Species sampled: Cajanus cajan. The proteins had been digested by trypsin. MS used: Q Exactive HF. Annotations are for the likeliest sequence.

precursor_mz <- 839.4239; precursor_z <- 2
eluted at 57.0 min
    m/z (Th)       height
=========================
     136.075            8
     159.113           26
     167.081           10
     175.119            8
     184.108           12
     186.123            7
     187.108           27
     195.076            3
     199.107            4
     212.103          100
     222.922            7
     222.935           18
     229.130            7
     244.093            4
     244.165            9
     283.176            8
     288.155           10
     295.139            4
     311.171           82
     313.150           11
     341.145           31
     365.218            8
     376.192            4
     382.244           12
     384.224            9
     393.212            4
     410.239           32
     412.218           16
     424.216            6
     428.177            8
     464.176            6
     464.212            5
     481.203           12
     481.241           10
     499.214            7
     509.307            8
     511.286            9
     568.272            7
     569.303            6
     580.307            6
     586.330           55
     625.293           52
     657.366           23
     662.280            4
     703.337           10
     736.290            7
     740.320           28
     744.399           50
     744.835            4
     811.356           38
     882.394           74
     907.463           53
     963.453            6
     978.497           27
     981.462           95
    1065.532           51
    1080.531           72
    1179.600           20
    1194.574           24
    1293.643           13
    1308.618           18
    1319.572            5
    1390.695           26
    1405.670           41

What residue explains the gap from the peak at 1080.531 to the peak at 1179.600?
Taking the difference yields 99.069, in agreement with valine (V), residue mass 99.068.

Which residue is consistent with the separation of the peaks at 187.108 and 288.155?
A gap of 101.047 fits threonine (T), residue mass 101.048.

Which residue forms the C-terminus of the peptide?
Residue: lysine (K).

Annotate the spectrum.
y3 +NYK: 424.216
y4 +G: 481.241
y5 +S: 568.272
y6 +G: 625.293
y7 +D: 740.320
y8 +A: 811.356
y9 +A: 882.394
y10 +V: 981.462
y11 +V: 1080.531
y12 +V: 1179.600
y13 +N: 1293.643
y14 +P: 1390.695
b2 +SV: 187.108
b3 +T: 288.155
y4-NH3: 464.212
y10-H2O: 963.453
b6-H2O: 580.307
a2: 159.113
internal-ADG: 244.093
internal-TPN-H2O: 295.139
internal-PNV: 311.171
internal-TPN: 313.150
internal-PNVV: 410.239
internal-VTPN: 412.218
internal-PNVVV: 509.307
imm. Y: 136.075

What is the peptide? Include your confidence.
SVTPNVVVAADGSGNYK (high, 99%)

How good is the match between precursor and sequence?
Theory gives m/z 839.4258; the error is then -2.2 ppm.

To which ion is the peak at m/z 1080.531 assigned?
Peak m/z 1080.531 -> y11: the last 11 residues (VVAADGSGNYK), charge 1+.

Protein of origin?
Pectinesterase (KK1_011313, A0A151TYA9), residues 256 to 272.

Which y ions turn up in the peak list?
y3, y4, y5, y6, y7, y8, y9, y10, y11, y12, y13 and y14.